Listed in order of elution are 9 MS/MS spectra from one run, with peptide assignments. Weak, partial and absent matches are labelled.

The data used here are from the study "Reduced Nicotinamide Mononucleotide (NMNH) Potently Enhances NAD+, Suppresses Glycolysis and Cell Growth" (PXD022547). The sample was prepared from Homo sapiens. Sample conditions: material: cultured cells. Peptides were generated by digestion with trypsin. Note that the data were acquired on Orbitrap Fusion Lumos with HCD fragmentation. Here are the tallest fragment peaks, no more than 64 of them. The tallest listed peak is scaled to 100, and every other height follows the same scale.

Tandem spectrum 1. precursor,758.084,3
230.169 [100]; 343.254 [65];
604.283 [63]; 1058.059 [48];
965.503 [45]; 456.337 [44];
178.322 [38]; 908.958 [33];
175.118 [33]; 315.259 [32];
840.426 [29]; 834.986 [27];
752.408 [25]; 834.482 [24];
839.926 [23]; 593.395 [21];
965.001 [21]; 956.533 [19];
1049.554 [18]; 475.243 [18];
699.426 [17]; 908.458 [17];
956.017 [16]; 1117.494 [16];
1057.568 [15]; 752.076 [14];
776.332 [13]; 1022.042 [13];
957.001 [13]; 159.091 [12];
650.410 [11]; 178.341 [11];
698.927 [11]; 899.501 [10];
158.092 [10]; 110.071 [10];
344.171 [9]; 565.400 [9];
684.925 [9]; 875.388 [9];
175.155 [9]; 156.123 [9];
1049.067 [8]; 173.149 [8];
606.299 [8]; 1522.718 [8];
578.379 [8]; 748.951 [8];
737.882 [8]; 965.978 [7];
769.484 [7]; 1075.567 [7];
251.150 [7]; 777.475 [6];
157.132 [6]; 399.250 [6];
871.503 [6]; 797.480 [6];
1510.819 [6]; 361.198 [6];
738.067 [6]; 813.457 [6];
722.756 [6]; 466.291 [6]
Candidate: no peptide assigned

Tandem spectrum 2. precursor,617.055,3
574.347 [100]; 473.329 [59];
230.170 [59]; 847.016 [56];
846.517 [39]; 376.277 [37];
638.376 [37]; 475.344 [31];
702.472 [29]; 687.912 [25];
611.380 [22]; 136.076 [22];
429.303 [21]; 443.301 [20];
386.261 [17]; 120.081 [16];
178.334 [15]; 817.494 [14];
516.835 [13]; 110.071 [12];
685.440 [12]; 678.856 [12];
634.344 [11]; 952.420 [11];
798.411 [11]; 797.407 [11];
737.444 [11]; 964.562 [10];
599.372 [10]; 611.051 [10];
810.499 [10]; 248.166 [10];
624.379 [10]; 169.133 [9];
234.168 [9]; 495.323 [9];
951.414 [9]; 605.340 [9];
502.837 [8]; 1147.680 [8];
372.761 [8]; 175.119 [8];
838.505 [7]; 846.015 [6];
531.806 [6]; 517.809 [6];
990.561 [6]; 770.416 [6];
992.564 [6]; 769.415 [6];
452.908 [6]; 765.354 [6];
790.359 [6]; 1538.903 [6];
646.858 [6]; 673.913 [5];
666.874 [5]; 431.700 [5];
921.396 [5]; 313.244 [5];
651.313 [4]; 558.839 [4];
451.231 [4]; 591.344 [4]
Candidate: none found

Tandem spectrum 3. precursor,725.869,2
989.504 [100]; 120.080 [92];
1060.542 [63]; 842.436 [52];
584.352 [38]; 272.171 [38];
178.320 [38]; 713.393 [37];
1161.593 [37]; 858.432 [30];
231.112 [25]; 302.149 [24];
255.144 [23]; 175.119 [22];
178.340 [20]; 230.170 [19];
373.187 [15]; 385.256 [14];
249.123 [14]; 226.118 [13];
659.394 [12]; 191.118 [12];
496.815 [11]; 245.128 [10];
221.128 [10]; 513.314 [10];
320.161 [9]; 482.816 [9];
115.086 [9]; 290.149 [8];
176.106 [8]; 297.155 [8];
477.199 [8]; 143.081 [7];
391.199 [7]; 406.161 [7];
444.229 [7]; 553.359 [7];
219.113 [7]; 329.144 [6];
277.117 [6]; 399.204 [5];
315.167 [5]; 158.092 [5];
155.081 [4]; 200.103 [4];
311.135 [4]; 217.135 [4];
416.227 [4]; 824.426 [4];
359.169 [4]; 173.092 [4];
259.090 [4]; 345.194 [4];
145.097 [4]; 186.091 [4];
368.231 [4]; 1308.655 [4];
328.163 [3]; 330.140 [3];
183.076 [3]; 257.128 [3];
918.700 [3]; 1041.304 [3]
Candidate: unknown

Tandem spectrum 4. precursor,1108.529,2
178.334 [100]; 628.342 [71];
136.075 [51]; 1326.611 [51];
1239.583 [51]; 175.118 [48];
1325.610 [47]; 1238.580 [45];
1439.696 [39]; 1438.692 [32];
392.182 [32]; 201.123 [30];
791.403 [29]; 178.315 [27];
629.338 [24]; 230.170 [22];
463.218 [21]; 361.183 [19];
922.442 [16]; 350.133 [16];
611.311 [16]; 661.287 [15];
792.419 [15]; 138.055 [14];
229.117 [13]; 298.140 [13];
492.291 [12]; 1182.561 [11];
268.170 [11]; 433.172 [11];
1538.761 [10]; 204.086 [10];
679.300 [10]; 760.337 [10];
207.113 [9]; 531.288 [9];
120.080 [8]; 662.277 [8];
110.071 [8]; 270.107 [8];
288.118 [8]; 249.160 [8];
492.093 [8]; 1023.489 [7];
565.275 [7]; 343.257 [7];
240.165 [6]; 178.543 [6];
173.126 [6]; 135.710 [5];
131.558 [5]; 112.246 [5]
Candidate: no peptide assigned

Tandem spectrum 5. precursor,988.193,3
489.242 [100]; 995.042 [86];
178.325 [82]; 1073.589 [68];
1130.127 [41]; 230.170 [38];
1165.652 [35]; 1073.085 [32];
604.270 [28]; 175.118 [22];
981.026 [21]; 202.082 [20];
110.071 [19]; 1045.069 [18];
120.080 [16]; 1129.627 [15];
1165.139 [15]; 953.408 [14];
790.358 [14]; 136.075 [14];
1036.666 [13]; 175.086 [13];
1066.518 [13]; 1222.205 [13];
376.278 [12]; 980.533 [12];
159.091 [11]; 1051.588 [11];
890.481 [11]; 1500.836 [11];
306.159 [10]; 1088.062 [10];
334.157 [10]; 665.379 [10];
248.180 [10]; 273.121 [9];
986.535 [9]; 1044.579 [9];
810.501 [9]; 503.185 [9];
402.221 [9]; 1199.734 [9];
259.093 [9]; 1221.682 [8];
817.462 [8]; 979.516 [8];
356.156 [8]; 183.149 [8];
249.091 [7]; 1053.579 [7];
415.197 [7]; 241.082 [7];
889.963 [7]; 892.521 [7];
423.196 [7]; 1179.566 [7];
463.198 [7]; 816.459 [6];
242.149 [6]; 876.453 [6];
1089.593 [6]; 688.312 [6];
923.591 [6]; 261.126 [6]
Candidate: no reliable match

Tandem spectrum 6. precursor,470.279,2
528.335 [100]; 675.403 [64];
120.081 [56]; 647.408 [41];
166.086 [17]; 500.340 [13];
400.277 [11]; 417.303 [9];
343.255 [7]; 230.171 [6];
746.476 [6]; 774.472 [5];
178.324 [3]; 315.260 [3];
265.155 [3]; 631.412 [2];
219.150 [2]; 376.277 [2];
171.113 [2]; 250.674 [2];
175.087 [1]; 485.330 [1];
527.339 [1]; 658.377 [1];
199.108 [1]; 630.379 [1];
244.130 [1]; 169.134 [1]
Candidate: not identified

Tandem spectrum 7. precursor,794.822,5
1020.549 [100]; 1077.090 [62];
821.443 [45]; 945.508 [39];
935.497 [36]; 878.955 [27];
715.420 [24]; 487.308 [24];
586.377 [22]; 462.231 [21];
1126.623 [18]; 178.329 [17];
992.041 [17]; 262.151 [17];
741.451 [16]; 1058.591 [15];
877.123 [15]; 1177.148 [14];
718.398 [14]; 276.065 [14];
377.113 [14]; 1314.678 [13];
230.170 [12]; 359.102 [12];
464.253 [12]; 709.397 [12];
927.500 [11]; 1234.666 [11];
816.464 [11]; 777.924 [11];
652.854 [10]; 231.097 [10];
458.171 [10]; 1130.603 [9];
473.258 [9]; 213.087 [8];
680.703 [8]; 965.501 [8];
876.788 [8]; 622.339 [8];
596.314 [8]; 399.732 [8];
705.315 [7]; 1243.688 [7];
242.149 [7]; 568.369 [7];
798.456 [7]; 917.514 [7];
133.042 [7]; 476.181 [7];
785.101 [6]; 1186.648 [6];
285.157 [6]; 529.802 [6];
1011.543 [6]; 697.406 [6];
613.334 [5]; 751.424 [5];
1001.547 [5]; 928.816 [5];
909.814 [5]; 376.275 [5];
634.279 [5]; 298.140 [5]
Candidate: no reliable match

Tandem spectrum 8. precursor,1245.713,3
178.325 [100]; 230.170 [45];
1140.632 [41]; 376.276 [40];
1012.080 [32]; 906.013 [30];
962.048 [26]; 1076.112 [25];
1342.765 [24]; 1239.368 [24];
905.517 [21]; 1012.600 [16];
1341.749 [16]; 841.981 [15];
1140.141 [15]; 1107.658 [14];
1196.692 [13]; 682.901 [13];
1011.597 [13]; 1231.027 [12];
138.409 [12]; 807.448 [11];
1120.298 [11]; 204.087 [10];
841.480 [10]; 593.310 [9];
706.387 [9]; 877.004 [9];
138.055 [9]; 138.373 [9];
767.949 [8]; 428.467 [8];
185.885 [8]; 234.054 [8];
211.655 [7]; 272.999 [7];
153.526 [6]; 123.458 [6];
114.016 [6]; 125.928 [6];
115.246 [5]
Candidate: unidentified

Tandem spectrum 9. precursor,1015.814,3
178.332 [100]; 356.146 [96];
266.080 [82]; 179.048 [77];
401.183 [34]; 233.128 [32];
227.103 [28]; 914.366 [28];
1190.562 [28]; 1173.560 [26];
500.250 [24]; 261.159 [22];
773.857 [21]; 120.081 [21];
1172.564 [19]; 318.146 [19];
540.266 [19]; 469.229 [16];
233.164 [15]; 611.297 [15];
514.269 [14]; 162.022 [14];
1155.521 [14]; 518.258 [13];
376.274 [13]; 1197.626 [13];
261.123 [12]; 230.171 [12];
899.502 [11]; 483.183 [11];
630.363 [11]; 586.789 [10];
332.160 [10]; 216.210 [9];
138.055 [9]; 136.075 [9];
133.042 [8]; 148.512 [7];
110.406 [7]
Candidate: unknown